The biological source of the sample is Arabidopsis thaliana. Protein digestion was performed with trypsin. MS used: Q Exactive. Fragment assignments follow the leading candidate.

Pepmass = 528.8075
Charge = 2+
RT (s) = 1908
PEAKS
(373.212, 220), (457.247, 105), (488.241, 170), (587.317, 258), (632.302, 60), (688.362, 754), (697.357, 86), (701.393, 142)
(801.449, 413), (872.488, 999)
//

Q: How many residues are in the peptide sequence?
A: The peptide has 10 residues.

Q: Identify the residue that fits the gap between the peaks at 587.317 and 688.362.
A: Here the gap is 101.045, a match for threonine (T) with its residue mass of 101.048.

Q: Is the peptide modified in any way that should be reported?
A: None to report.

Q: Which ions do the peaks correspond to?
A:
m/z 488.241: y4
m/z 587.317: y5 +V
m/z 688.362: y6 +T
m/z 801.449: y7 +L
m/z 872.488: y8 +A

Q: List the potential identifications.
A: AIALTVDTPR
Confidence: near certain, 99%

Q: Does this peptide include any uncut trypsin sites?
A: Zero.

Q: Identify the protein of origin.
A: Glycolate oxidase 1 (GLO1, Q9LRR9), residues 151 to 160 (shared; other genes: 11).

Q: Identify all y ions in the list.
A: y4, y5, y6, y7 and y8.